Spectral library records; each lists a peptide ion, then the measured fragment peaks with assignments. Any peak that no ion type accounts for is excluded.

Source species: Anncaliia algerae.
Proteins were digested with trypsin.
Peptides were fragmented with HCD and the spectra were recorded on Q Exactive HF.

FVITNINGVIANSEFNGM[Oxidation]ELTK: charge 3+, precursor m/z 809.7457
120.081  948 "imm. F"
129.102  217 "y1-H2O"
130.086  149 "y1-NH3"
147.113  246 "y1"
219.149  999 "a2"
247.143  778 "b2"
248.160  221 "y2"
329.180  230 "ITN internal"
360.229  136 "b3"
361.243  133 "y3"
575.319  179 "b5"
688.400  132 "b6"
694.341  305 "y6"
842.451  145 "b8-NH3"
859.459  228 "b8"
891.454  343 "y8-CH4SO"
955.456  354 "y8"
Chance of being right: 0.99

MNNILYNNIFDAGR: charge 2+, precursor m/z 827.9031
120.081  363 "imm. F"
136.075  499 "imm. Y"
175.118  320 "y1"
229.093  353 "NN internal"
246.091  999 "b2"
303.177  577 "y3"
360.133  826 "b3"
906.437  416 "y8"
1069.486  879 "y9"
1165.561  457 "y10-NH3"
1182.583  915 "y10"
Chance of being right: 0.99

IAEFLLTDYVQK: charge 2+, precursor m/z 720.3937
120.081  842 "imm. F"
129.103  385 "y1-H2O"
130.086  217 "y1-NH3"
136.075  963 "imm. Y"
147.113  304 "y1"
157.134  635 "a2"
185.129  999 "b2"
201.088  278 "AE internal"
233.165  218 "FL-CO internal"
257.163  285 "y2-H2O"
258.147  344 "y2-NH3"
261.158  324 "FL internal"
275.173  407 "y2"
314.171  517 "b3"
348.156  259 "AEF internal"
461.239  210 "b4"
652.333  250 "y5"
753.372  614 "y6"
866.459  553 "y7"
979.541  277 "y8"
Chance of being right: 0.99

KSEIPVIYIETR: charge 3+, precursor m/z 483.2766
102.055  169 "imm. E"
136.075  999 "imm. Y"
175.119  251 "y1"
276.167  386 "y2"
405.211  293 "y3"
440.258  267 "b4-H2O"
458.258  291 "b4"
518.292  270 "y4"
654.387  268 "b6"
681.353  438 "y5"
767.467  126 "b7"
Chance of being right: 0.99

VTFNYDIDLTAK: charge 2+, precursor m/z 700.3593
120.081  999 "imm. F"
129.102  299 "y1-H2O"
136.076  282 "imm. Y"
147.113  260 "y1"
173.129  385 "a2"
183.113  158 "b2-H2O"
201.123  309 "b2"
319.194  157 "y3"
432.279  154 "y4"
660.383  222 "y6"
775.422  136 "y7"
938.476  194 "y8"
1052.525  193 "y9"
Chance of being right: 0.99